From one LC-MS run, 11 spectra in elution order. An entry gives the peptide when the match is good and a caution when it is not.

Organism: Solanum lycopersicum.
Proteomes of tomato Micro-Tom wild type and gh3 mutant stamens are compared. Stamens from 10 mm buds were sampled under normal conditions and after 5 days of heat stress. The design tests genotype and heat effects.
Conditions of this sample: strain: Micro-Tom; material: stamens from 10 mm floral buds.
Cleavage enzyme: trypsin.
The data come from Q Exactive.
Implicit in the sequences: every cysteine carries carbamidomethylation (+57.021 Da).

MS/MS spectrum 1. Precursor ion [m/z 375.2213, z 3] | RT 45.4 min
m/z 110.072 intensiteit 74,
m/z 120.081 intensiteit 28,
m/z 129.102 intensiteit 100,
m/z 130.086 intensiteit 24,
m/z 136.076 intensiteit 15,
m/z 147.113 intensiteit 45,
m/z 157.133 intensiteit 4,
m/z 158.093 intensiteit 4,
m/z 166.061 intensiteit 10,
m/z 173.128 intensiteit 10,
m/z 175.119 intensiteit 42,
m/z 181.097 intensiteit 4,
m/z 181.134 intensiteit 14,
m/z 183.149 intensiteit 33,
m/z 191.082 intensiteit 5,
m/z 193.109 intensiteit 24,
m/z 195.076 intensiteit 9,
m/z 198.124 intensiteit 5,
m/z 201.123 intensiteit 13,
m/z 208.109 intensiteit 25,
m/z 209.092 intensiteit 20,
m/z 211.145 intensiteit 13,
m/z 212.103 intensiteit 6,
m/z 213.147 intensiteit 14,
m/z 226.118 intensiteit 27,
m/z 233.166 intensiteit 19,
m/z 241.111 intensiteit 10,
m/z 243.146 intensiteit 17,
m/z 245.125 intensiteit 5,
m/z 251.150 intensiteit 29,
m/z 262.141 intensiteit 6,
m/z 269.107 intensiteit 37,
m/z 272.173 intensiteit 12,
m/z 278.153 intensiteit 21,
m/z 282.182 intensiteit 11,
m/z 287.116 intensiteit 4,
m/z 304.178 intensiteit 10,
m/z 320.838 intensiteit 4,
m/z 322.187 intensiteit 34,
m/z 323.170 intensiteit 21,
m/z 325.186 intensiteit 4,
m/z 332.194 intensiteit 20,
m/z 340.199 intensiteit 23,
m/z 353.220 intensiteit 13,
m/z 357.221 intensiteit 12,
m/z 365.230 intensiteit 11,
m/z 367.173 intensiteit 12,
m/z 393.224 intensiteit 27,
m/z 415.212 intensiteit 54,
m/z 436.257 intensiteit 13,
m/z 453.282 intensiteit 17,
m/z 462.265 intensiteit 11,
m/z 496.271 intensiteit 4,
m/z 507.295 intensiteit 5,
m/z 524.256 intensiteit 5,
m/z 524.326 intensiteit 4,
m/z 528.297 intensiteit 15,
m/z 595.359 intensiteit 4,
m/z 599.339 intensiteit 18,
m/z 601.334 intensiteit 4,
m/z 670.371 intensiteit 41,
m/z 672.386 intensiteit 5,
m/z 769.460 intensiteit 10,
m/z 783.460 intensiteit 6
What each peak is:
- y1+ +K, 147.113
- y2+ +M, 278.153
- y3+ +H, 415.212
- y3++, 208.109
- y4+ +I, 528.297
- y5+ +A, 599.339
- y6+ +A, 670.371
- y7+ +L, 783.460
- b2+ +KN, 243.146
- b3+ +P, 340.199
- b4+ +L, 453.282
- b5+ +A, 524.326
- b6+ +A, 595.359
- y1-H2O+, 129.102
- y1-NH3+, 130.086
- b2-NH3+, 226.118
- b3-H2O+, 322.187
- b3-NH3+, 323.170
- b4-NH3+, 436.257
- b5-NH3+, 507.295
- PL-CO internal, 183.149
- PL internal, 211.145
- NP internal, 212.103
- HM-CO internal, 241.111
- IH internal, 251.150
- HM internal, 269.107
- PLA internal, 282.182
- NPL internal, 325.186
- PLAA internal, 353.220
- AAIH internal, 393.224
- immonium H, 110.072
Proposed sequence: KNPLAAIHMK isolated at M+1
Reliability: confident
Chemical formula: C50H87N15O12S
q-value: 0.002
Protein: Cytochrome b-c1 complex subunit 7 (LOC101262441, A0A3Q7IKC4)
Organism: Solanum lycopersicum

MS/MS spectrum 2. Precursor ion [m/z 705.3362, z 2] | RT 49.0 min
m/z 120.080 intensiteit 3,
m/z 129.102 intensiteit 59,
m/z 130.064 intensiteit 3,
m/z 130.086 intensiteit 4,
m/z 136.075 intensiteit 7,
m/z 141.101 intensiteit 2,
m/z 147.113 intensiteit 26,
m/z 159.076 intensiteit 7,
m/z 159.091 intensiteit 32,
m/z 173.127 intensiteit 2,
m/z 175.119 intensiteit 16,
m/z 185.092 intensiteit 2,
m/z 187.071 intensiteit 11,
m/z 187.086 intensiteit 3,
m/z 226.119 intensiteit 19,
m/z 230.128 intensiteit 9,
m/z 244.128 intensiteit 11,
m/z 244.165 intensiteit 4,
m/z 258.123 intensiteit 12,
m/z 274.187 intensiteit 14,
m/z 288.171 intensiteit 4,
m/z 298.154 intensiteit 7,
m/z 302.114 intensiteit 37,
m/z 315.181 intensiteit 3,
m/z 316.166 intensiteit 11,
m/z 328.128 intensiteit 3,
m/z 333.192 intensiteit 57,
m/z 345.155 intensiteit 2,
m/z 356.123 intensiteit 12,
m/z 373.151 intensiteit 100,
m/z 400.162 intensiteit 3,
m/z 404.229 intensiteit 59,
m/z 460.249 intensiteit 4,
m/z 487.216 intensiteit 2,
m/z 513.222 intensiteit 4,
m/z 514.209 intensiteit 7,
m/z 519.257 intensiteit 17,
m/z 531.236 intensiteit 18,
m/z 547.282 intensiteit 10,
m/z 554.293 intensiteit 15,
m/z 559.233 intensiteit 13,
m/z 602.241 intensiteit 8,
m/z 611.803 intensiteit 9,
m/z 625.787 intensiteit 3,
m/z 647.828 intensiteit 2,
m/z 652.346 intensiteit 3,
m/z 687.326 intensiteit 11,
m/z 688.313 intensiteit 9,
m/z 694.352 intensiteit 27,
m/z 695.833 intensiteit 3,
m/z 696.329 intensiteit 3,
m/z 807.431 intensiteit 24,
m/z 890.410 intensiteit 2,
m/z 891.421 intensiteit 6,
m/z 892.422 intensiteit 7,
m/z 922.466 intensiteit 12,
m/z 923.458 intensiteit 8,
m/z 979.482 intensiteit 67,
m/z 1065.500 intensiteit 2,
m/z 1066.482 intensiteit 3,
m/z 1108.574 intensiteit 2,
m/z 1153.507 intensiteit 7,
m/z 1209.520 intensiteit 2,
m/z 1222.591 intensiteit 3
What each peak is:
- y1+ +R, 175.119
- y2+ +V, 274.187
- y4+ +GE, 460.249
- y5+ +S, 547.282
- y6+ +F, 694.352
- y7+ +I, 807.431
- y7++, 404.229
- y8+ +D, 922.466
- y9+ +G, 979.482
- y10++ +K, 554.293
- y11+ +D, 1222.591
- y11++, 611.803
- b2+ +DA, 187.071
- b5+ +DKG, 487.216
- b6+ +D, 602.241
- b11-H2O++, 559.233
- a2+, 159.076
- p-H2O++, 695.833
- p-NH3++, 696.329
- immonium F, 120.080
Proposed sequence: DADKGDIFSGEVR isolated at M+1
Reliability: fairly confident
Chemical formula: C59H93N17O23
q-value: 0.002
Protein: Glycosyltransferase N-terminal domain-containing protein (A0A3Q7IZR8)
Organism: Solanum lycopersicum

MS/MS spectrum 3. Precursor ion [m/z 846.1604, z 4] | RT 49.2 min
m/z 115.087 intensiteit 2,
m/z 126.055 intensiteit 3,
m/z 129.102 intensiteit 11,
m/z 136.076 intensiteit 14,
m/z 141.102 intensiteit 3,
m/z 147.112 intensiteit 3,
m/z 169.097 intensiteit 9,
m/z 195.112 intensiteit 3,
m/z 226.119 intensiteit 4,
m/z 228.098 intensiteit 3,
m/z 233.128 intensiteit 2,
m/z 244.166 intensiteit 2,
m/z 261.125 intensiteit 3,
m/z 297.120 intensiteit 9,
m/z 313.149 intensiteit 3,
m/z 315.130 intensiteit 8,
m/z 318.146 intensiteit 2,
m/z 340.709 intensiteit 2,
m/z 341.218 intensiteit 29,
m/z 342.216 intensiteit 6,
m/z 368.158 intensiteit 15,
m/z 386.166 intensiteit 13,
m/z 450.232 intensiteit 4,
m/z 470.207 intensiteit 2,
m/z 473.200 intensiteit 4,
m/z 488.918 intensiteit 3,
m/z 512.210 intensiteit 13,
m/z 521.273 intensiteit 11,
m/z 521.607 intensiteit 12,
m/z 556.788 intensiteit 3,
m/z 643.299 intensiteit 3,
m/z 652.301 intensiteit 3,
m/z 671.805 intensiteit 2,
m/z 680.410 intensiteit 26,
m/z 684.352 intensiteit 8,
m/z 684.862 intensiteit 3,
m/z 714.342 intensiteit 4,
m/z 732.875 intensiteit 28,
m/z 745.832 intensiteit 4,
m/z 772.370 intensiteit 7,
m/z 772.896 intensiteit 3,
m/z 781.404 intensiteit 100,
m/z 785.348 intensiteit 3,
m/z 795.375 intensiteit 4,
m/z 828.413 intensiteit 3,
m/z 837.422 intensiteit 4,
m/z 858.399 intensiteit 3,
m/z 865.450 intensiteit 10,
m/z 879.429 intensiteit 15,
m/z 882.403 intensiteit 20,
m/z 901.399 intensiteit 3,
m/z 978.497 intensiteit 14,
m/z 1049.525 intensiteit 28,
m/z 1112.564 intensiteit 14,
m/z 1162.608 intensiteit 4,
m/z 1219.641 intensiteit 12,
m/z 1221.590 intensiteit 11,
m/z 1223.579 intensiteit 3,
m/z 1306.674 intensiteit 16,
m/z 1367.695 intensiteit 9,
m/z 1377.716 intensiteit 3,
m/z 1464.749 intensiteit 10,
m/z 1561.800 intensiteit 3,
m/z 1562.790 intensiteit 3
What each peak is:
- y1+ +K, 147.112
- y2+ +P, 244.166
- y3+ +P, 341.218
- y6+ +PNK, 680.410
- y6++, 340.709
- y10+, 1112.564
- y10++, 556.788
- y13+ +PSA, 1367.695
- y13++, 684.352
- y14+ +P, 1464.749
- y14++, 732.875
- y14+++, 488.918
- y15+ +P, 1561.800
- y15++, 781.404
- y15+++, 521.273
- y17++ +PA, 865.450
- b8+, 858.399
- b13++, 652.301
- y1-H2O+, 129.102
- y15-NH3++, 772.896
- b4-H2O++, 226.119
- b13-H2O++, 643.299
- b14-H2O++, 671.805
- PA-CO internal, 141.102
- PA internal, 169.097
- PP internal, 195.112
- PY-CO internal, 233.128
- PY internal, 261.125
- PQS internal, 313.149
- PYG internal, 318.146
- PPPSA internal, 450.232
- immonium Y, 136.076
- y15+++ 13C, 521.607
Proposed sequence: ENKPQSSSPYGGAGAGYPAPPPSAPYGDPNKPPK isolated at M+1
Reliability: fairly confident
Chemical formula: C151H222N40O49
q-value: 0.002
Protein: EF-hand domain-containing protein (LOC101266882, A0A3Q7JF86)
Organism: Solanum lycopersicum

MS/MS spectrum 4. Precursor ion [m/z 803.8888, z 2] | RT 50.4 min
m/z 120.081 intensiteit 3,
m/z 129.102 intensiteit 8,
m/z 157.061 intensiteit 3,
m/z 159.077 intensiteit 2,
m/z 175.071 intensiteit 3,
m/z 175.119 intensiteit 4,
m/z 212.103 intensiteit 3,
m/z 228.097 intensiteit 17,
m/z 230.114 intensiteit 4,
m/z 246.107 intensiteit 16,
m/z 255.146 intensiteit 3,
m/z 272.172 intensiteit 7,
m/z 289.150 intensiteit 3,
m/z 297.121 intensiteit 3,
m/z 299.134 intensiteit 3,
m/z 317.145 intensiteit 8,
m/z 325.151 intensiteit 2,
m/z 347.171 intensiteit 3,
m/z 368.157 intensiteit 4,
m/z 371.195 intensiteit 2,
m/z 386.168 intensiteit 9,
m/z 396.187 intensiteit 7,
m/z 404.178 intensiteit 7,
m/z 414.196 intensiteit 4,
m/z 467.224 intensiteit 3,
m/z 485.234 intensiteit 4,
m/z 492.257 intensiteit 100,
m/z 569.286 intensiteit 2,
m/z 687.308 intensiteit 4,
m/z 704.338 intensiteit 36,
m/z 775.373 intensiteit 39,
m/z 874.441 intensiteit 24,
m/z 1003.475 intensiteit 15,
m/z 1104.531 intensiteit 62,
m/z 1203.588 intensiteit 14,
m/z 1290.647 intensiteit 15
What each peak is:
- y1+ +R, 175.119
- y4+ +PYG, 492.257
- y6+ +PD, 704.338
- y7+ +A, 775.373
- y8+ +V, 874.441
- y9+ +E, 1003.475
- y10+ +T, 1104.531
- y11+ +V, 1203.588
- b2+ +SS, 175.071
- b3+ +A, 246.107
- b4+ +A, 317.145
- b5+ +S, 404.178
- y6-NH3+, 687.308
- b2-H2O+, 157.061
- b3-H2O+, 228.097
- b4-H2O+, 299.134
- b5-H2O+, 386.168
- b6-H2O+, 485.234
- a4+, 289.150
- SA internal, 159.077
- SAA-H2O internal, 212.103
- SAA internal, 230.114
Proposed sequence: SSAASVTEVAPDPYGR
Reliability: confident
Chemical formula: C68H107N19O26
Mass error: -0.3 ppm
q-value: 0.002
Protein: Uncharacterized protein (A0A3Q7FTM5)
Organism: Solanum lycopersicum

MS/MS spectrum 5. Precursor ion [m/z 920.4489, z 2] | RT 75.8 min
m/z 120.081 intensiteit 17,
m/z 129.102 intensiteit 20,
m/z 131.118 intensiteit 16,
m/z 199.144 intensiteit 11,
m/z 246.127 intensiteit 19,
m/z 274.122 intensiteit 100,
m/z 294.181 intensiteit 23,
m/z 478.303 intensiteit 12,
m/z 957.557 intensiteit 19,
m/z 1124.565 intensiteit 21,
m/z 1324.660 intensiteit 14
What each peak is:
- y2+ +FK, 294.181
- y4+ +AI, 478.303
- b2+ +IC, 274.122
- y1-H2O+, 129.102
- a2+, 246.127
- immonium F, 120.081
Proposed sequence: ICIEAESSLDNEAIFK isolated at M+1
Reliability: tentative

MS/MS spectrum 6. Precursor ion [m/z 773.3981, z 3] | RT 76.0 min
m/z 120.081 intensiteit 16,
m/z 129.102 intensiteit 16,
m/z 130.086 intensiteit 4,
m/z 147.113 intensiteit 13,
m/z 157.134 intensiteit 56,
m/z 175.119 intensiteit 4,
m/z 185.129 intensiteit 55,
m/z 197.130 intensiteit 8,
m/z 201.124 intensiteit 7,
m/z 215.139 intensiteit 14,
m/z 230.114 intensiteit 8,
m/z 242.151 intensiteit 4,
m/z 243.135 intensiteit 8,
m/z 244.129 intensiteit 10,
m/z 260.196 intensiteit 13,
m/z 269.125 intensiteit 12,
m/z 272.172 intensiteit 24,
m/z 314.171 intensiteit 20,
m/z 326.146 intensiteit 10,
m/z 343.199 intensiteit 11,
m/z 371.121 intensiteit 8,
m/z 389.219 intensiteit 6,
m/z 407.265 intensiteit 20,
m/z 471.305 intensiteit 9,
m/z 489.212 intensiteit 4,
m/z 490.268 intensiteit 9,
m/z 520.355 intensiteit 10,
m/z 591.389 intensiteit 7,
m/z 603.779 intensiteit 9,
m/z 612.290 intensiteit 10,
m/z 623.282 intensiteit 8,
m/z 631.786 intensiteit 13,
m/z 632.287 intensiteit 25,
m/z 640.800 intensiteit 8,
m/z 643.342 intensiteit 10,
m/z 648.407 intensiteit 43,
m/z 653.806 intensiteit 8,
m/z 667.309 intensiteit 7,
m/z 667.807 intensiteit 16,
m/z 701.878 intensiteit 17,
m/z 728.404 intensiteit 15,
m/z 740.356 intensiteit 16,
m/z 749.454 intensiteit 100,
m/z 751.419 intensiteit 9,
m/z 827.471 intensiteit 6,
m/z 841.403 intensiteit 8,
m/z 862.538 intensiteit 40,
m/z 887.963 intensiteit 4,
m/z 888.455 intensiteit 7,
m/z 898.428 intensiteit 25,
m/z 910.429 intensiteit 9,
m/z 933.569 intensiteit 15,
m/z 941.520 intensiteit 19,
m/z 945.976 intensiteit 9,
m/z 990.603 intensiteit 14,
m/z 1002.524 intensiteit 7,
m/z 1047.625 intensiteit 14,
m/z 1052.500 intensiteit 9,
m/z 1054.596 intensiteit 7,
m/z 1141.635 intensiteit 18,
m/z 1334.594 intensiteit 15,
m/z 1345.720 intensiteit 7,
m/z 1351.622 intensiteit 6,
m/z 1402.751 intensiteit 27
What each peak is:
- y1+ +R, 175.119
- y2+ +P, 272.172
- y4+ +AK, 471.305
- y6+ +QE, 728.404
- y7+ +V, 827.471
- y8+ +N, 941.520
- y9+ +L, 1054.596
- y10+ +S, 1141.635
- y12+ +GF, 1345.720
- y13+ +G, 1402.751
- y13++, 701.878
- y14++ +V, 751.419
- y17++ +GSE, 887.963
- b2+ +AL, 185.129
- b3+ +E, 314.171
- a2+, 157.134
- immonium F, 120.081
Proposed sequence: ALELDGSEVGGFSLNVQEAKPR isolated at M+2
Reliability: confident
Chemical formula: C100H162N28O35

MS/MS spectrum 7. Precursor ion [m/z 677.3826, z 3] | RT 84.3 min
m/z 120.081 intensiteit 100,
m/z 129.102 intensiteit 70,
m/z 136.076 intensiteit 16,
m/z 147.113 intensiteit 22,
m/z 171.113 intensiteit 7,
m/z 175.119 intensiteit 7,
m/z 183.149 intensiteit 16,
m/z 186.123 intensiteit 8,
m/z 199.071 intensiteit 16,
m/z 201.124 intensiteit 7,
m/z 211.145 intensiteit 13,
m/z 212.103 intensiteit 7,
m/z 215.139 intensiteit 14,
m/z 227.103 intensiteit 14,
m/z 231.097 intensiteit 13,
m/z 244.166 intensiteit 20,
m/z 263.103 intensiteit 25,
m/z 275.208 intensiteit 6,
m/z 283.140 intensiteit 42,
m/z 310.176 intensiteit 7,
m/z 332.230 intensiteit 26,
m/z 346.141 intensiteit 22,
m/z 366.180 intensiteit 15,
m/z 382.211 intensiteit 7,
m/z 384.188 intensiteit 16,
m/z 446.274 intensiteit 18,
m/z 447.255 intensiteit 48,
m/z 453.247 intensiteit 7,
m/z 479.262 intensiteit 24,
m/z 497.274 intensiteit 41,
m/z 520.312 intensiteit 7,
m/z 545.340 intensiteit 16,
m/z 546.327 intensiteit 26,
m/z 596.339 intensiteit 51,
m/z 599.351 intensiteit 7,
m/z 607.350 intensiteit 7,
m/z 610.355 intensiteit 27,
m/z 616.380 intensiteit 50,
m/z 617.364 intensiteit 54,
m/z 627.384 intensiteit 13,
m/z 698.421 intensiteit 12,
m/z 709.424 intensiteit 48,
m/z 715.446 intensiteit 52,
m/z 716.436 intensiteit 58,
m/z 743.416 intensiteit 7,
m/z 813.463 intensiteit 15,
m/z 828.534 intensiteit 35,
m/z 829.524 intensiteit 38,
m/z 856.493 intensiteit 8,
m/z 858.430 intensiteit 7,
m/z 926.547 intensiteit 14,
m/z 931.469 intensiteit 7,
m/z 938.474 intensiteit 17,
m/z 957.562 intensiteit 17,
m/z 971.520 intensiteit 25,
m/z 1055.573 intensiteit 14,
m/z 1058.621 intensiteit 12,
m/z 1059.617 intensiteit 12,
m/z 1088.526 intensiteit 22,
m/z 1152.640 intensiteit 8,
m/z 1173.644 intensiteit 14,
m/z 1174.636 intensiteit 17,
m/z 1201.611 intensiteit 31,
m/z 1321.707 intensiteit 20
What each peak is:
- y1+ +K, 147.113
- y2+ +K, 275.208
- y3+ +G, 332.230
- y4+ +N, 446.274
- y5+ +V, 545.340
- y6+ +A, 616.380
- y7+ +V, 715.446
- y8+ +L, 828.534
- y10+ +TE, 1058.621
- y11+ +D, 1173.644
- b2+ +IP, 211.145
- b6+, 497.274
- b7+ +L, 610.355
- b8+ +V, 709.424
- b9+ +F, 856.493
- b10+ +D, 971.520
- b12+ +TE, 1201.611
- y1-H2O+, 129.102
- y6-NH3+, 599.351
- y7-NH3+, 698.421
- b6-H2O+, 479.262
- a2+, 183.149
- VA internal, 171.113
- GK internal, 186.123
- PGG internal, 212.103
- TL internal, 215.139
- TE internal, 231.097
- FD internal, 263.103
- PGGA internal, 283.140
- PGGAT internal, 384.188
- immonium F, 120.081
- y10+ 13C, 1059.617
Proposed sequence: IPGGATLVFDTELVAVNGKK isolated at M+1
Reliability: fairly confident
Chemical formula: C92H153N23O28
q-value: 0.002
Protein: peptidylprolyl isomerase (FKBP15-2, A0A3Q7I1I2)
Organism: Solanum lycopersicum

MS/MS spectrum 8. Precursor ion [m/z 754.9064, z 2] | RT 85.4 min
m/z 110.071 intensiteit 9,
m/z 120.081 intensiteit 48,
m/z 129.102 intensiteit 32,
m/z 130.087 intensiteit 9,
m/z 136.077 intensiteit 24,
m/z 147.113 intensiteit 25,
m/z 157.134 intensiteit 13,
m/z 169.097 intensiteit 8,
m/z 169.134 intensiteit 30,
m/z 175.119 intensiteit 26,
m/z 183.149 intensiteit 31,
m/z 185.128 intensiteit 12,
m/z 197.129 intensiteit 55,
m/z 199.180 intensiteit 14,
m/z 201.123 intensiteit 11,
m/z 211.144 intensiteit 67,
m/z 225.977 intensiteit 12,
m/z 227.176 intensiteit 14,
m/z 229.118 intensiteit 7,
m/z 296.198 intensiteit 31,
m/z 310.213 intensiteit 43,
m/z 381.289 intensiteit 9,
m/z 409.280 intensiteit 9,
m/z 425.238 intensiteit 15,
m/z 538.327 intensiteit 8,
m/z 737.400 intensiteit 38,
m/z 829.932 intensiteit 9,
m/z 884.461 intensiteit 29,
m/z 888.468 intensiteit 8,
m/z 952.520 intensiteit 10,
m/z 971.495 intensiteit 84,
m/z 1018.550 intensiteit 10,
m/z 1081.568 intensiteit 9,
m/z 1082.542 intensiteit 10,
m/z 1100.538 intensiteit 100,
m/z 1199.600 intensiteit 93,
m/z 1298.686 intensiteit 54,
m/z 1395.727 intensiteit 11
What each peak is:
- y1+ +R, 175.119
- y7+, 737.400
- y8+ +F, 884.461
- y9+ +S, 971.495
- y10+ +E, 1100.538
- y11+ +V, 1199.600
- y12+ +V, 1298.686
- y13+ +P, 1395.727
- b2+ +LP, 211.144
- b3+ +V, 310.213
- b4+ +V, 409.280
- b5+ +E, 538.327
- a2+, 183.149
- a4+, 381.289
- PV-CO internal, 169.134
- PV internal, 197.129
- VE-CO internal, 201.123
- VE internal, 229.118
- PVV internal, 296.198
- PVVE internal, 425.238
- immonium F, 120.081
Proposed sequence: LPVVESFGFSGTLR
Reliability: confident
Chemical formula: C70H109N17O20
Mass error: -3.5 ppm
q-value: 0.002
Protein: Elongation factor 2 (LOC101254320, A0A3Q7HMR2)
Organism: Solanum lycopersicum

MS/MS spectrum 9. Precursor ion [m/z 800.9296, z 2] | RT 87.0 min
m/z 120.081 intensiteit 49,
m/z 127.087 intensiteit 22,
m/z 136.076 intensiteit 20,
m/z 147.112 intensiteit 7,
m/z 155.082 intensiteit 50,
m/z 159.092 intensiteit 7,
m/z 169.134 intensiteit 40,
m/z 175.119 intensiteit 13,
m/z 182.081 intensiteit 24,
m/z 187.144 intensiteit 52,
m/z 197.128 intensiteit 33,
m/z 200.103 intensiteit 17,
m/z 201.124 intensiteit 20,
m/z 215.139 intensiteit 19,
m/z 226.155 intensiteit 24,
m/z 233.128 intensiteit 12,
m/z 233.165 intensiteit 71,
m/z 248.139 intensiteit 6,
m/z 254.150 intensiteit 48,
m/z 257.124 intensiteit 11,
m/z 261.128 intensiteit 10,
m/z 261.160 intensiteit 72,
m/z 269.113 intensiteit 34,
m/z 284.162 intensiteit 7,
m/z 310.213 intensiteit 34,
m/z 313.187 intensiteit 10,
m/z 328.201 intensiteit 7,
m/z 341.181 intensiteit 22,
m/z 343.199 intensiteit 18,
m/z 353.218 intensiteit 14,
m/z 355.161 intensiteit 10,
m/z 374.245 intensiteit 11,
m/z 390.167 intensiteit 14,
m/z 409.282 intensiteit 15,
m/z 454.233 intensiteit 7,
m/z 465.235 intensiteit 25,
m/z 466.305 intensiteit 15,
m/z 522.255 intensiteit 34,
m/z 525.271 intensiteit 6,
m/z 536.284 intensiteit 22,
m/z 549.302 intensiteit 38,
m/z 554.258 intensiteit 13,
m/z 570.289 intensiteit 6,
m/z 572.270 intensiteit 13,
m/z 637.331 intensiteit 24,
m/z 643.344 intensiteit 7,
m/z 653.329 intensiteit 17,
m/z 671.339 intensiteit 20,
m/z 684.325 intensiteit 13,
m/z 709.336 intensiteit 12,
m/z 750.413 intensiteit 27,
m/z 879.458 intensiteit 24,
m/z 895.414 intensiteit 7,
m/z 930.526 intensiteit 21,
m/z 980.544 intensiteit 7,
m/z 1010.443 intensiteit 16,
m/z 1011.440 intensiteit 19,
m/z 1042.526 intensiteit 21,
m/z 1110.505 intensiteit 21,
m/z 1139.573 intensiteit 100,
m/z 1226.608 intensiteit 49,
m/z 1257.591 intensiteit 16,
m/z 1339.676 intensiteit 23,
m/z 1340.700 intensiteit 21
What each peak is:
- y1+ +Y, 182.081
- y2+ +S, 269.113
- y4+ +PV, 465.235
- y5+ +G, 522.255
- y9+, 930.526
- b2+ +AQ, 200.103
- b3+ +G, 257.124
- b6+ +VDT, 572.270
- b7+ +V, 671.339
- b10+ +PVL, 980.544
- b6-H2O+, 554.258
- b7-H2O+, 653.329
- a7+, 643.344
- immonium Y, 136.076
Proposed sequence: AQGVDTVPVLVGPVSY
Reliability: confident
Chemical formula: C73H117N17O23
Mass error: -3.9 ppm
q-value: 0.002
Protein: 5-methyltetrahydropteroyltriglutamate--homocysteine S-methyltransferase (ER69, A0A3Q7ILD3)
Organism: Solanum lycopersicum
Looks chimeric with: LFLSPYELTPTYR (2+), giving y1+ 175.119, b2+ 261.160, b3+ 374.245, y4+ 536.284, y5+ 637.331, y6+ 750.413, y7+ 879.458, y8+ 1042.526, y9+ 1139.573, y10+ 1226.608

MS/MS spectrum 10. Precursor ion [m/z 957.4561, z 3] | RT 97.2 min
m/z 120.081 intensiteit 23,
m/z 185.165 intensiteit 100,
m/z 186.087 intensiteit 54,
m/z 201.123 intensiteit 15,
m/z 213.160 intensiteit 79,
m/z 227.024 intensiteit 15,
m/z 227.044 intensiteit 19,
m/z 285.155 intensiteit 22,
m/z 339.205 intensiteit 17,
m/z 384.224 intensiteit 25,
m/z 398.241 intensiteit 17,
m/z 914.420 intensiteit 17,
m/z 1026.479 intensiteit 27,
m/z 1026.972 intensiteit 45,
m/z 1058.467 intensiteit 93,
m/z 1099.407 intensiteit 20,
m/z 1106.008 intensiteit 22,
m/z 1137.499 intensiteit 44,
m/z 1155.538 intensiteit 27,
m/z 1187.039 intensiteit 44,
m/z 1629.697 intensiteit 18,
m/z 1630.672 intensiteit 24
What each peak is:
- y17++, 1058.467
- y19++ +GT, 1137.499
- y20++ +V, 1187.039
- b2+ +IV, 213.160
- b4+ +AN, 398.241
- a2+, 185.165
- AN internal, 186.087
- VAN internal, 285.155
- VANV internal, 384.224
- immonium F, 120.081
Proposed sequence: IVANVVGTPELFSEWKEEM[Oxidation]EMMAGR isolated at M+1
Reliability: tentative
Lower-ranked matches: IVANVVGTPELFSEWKEEMEM[Oxidation]MAGR isolated at M+1 (doubtful); IVANVVGTPELFSEWKEEMEMM[Oxidation]AGR isolated at M+1 (doubtful)
The site of the modification is ambiguous.
Protein: Aspartate aminotransferase (LOC101261642, A0A3Q7HNA9)
Organism: Solanum lycopersicum

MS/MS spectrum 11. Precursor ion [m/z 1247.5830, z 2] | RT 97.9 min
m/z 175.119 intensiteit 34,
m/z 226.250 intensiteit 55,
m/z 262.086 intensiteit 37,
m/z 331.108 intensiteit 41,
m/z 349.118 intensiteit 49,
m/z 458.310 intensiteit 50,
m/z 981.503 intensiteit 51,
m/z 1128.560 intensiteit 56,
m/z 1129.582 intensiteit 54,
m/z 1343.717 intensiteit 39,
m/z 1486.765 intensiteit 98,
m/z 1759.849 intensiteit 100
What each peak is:
- y1+ +R, 175.119
- y4+ +GLI, 458.310
- y9+, 981.503
- y14+, 1486.765
- y17+ +SAD, 1759.849
- b2+ +CT, 262.086
- b3+ +S, 349.118
- b3-H2O+, 331.108
Proposed sequence: CTSLSWSADGSTLFSGYTDGLIR
Reliability: fairly confident
Chemical formula: C108H164N28O38S
Mass error: +1.3 ppm
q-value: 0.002